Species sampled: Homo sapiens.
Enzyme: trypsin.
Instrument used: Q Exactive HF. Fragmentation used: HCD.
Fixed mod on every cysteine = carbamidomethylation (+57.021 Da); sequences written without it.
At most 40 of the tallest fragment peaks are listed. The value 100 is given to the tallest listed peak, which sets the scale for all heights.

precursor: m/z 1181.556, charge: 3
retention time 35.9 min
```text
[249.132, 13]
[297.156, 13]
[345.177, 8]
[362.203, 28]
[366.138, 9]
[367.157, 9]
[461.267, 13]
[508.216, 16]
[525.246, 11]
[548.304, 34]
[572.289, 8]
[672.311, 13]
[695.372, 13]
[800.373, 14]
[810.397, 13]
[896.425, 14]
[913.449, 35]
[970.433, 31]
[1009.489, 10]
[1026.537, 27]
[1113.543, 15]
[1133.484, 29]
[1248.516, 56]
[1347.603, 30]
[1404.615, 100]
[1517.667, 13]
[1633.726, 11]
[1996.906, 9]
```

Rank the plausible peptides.
NNPQAFQILSSTFVDFTDIGVDYCDFSVQSK 0.99

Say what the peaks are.
362.203 -> y3 | 461.267 -> y4 | 548.304 -> y5 | 695.372 -> y6 | 810.397 -> y7 | 970.433 -> y8 | 1133.484 -> y9 | 1248.516 -> y10 | 1347.603 -> y11 | 1404.615 -> y12 | 1517.667 -> y13 | 525.246 -> b5 | 672.311 -> b6 | 800.373 -> b7 | 913.449 -> b8 | 1026.537 -> b9 | 345.177 -> y3-NH3 | 508.216 -> b5-NH3 | 896.425 -> b8-NH3 | 297.156 -> PQA internal

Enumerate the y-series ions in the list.
y3, y4, y5, y6, y7, y8, y9, y10, y11, y12 and y13.

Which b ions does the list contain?
b5, b6, b7, b8 and b9.

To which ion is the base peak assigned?
That peak, m/z 1404.615, is y12: the last 12 residues (GVDYCDFSVQSK), charge 1+.